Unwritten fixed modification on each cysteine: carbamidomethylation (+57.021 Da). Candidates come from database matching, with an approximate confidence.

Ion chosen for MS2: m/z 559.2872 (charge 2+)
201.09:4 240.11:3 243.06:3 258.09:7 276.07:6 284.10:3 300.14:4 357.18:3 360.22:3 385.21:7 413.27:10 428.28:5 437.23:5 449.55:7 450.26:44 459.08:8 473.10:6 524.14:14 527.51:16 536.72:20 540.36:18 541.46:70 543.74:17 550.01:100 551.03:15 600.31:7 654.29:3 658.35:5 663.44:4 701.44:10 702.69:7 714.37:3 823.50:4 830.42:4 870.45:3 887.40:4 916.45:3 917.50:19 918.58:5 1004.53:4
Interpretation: LSSETYSQAK[Label:2H(4)]
Confidence: 0.99
Not ruled out: none close
Modified residues: a SILAC label on K10
Chemical formula: C47H72[2H]4N12O19
Calculated mass: 1116.5601 Da
Intensity explained: 44%
Protein match: RNA cytosine C(5)-methyltransferase NSUN2 (NSUN2, Q08J23)
Residues: 641-650
Species: Homo sapiens
Observed mass: 1116.560 Da
Residues whose order the peaks leave open: S7-K10
Peak labels: 437.23 y4 | 600.31 y5 | 701.44 y6 | 830.42 y7 | 917.50 y8 | 459.08 y8(2+) | 1004.53 y9 | 201.09 b2 | 450.26 y8-H2O(2+) | 663.44 b6-H2O | 550.01 p-H2O(2+) | 918.58 y8 M+1

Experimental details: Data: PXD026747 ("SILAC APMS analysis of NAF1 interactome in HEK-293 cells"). The origin of the sample is Homo sapiens. Recorded for this sample: strain: Flp-In T-REx 293; material: cells; time: 3 h induction. The sample was digested using trypsin. Instrument | LTQ Orbitrap Elite. Fragments were measured at unit resolution, so match them within 0.5 m/z.